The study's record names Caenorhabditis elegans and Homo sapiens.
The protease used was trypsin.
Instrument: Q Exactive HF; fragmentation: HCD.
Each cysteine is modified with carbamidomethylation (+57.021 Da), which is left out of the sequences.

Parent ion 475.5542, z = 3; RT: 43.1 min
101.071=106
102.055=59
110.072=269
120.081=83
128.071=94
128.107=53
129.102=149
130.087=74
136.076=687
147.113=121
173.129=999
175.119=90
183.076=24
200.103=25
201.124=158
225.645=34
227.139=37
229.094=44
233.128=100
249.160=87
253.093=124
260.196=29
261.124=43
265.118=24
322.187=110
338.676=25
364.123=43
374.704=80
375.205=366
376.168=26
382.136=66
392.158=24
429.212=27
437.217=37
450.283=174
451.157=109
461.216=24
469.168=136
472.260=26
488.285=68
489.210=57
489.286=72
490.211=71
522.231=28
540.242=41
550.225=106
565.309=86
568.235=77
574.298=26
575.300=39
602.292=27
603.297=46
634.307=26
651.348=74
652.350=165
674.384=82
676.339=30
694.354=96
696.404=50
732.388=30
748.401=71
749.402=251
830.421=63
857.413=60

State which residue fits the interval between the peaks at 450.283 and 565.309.
For a gap of 115.026, the match is aspartate (D), with residue mass 115.027.

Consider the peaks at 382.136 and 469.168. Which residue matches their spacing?
A residue mass of 87.032, that of serine (S), matches the observed gap of 87.032.

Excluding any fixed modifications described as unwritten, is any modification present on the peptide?
No.

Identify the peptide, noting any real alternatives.
HDESVYEDFRK
Reliability: near certain, 99%

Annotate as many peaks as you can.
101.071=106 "unassigned"
102.055=59 "immonium E"
110.072=269 "immonium H"
120.081=83 "immonium F"
128.071=94 "unassigned"
128.107=53 "unassigned"
129.102=149 "y1-H2O"
130.087=74 "y1-NH3"
136.076=687 "immonium Y"
147.113=121 "y1"
173.129=999 "unassigned"
175.119=90 "unassigned"
183.076=24 "unassigned"
200.103=25 "unassigned"
201.124=158 "unassigned"
225.645=34 "y3^2+"
227.139=37 "unassigned"
229.094=44 "unassigned"
233.128=100 "unassigned"
249.160=87 "unassigned"
253.093=124 "b2"
260.196=29 "unassigned"
261.124=43 "unassigned"
265.118=24 "unassigned"
322.187=110 "unassigned"
338.676=25 "y5-H2O^2+"
364.123=43 "b3-H2O"
374.704=80 "unassigned"
375.205=366 "unassigned"
376.168=26 "unassigned"
382.136=66 "b3"
392.158=24 "unassigned"
429.212=27 "y6^2+"
437.217=37 "unassigned"
450.283=174 "y3"
451.157=109 "b4-H2O"
461.216=24 "unassigned"
469.168=136 "b4"
472.260=26 "unassigned"
488.285=68 "unassigned"
489.210=57 "unassigned"
489.286=72 "unassigned"
490.211=71 "unassigned"
522.231=28 "unassigned"
540.242=41 "a5"
550.225=106 "b5-H2O"
565.309=86 "y4"
568.235=77 "b5"
574.298=26 "unassigned"
575.300=39 "unassigned"
602.292=27 "unassigned"
603.297=46 "unassigned"
634.307=26 "unassigned"
651.348=74 "unassigned"
652.350=165 "unassigned"
674.384=82 "unassigned"
676.339=30 "y5-H2O"
694.354=96 "y5"
696.404=50 "unassigned"
732.388=30 "unassigned"
748.401=71 "unassigned"
749.402=251 "unassigned"
830.421=63 "unassigned"
857.413=60 "y6"